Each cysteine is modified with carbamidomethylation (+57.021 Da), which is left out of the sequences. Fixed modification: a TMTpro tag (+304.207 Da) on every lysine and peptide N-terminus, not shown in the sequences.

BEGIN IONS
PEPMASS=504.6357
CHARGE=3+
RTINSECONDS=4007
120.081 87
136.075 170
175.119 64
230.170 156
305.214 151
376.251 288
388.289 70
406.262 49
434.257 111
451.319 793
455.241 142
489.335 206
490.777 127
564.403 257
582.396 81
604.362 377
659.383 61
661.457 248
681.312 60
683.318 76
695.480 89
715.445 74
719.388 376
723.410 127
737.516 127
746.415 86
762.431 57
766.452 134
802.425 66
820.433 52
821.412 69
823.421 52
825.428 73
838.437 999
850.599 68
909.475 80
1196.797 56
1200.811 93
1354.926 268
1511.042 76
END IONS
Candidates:
- ALDDTQIK [near certain]
PTMs: only the fixed ones | Molecular formula: C54[13C]14H116N12[15N]4O21 | Calculated mass: 1510.8852 Da | Taxon: Mus musculus | Order not shown by the fragments: none
Marked peaks: tag ion = 305.214 | b_1 = 376.251 | y_1 = 451.319 | b_2 = 489.335 | y_2 = 564.403 | b_3 = 604.362 | b_4 = 719.388 | b_5-H2O = 802.425 | b_5 = 820.433

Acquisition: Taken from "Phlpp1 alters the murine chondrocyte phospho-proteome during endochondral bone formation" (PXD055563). The sample derives from Mus musculus. Sample details: material: chondrocytes; extract: total protein (unenriched); fraction: 01. Digestion was done with trypsin. Run on Orbitrap Fusion Lumos.